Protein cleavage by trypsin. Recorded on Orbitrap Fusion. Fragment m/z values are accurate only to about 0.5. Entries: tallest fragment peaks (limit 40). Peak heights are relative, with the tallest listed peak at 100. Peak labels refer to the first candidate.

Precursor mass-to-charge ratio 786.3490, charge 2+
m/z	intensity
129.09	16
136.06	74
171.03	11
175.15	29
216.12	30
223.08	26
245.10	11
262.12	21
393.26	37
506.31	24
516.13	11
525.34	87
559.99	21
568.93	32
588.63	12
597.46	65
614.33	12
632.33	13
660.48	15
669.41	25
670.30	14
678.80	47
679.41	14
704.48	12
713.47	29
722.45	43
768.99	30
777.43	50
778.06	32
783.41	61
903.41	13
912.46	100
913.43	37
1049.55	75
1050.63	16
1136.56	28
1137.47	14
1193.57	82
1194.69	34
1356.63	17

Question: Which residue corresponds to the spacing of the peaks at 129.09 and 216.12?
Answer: The distance between the peaks is 87.03, which fits the residue mass of serine (S), 87.03.

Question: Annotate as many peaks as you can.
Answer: 129.09 = b2 | 136.06 = immonium Y | 175.15 = y1 | 216.12 = b3 | 245.10 = y2-NH3 | 262.12 = y2 | 393.26 = y3 | 506.31 = y4 | 525.34 = y8++ | 559.99 = y9-H2O++ | 568.93 = y9++ | 597.46 = y10++ | 632.33 = a7 | 660.48 = b7 | 669.41 = y5 | 670.30 = y5 M+1 | 678.80 = y11++ | 713.47 = y12-H2O++ | 722.45 = y12++ | 777.43 = parent-H2O++ | 783.41 = y6 | 903.41 = b9 | 912.46 = y7 | 913.43 = y7 M+1 | 1049.55 = y8 | 1050.63 = y8 M+1 | 1136.56 = y9 | 1137.47 = y9 M+1 | 1193.57 = y10 | 1194.69 = y10 M+1 | 1356.63 = y11

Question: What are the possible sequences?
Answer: GASYGSHENYLMSR
Assignment confidence: confident

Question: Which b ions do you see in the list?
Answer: b2, b3, b7 and b9.

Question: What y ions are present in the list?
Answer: y1, y2, y3, y4, y5, y6, y7, y8, y9, y10, y11 and y12.